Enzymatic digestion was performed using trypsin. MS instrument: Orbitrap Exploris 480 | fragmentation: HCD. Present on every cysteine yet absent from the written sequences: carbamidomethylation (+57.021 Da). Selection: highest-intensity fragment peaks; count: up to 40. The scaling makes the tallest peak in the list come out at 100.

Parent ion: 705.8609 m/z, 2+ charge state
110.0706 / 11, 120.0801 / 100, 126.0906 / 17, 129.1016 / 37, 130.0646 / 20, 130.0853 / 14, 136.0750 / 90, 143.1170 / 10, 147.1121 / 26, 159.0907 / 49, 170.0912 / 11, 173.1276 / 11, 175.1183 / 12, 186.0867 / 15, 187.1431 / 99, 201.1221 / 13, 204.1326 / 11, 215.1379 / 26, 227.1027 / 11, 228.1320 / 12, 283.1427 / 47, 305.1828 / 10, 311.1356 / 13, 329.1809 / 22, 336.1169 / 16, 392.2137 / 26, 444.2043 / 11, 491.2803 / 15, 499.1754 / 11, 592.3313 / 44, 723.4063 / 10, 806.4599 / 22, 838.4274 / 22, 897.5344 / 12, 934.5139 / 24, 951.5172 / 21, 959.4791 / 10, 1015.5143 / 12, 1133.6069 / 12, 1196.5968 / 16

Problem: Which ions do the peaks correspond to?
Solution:
147.1121 y1
723.4063 y6
838.4274 y7
951.5172 y8
1196.5968 y10
215.1379 b2
329.1809 b3
129.1016 y1-H2O
130.0853 y1-NH3
491.2803 y4-NH3
187.1431 a2
444.2043 internal-IDTN
120.0801 imm. F

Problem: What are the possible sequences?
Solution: TINMIDTNLFTK
Confidence: 90%
Competing matches: n/a

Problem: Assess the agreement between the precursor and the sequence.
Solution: By calculation the m/z is 705.8685, which means an error of -10.8 ppm.

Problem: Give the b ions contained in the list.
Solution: b2 and b3.

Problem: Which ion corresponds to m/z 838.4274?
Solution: The m/z 838.4274 peak is y7, meaning the last 7 residues (DTNLFTK), charge 1+.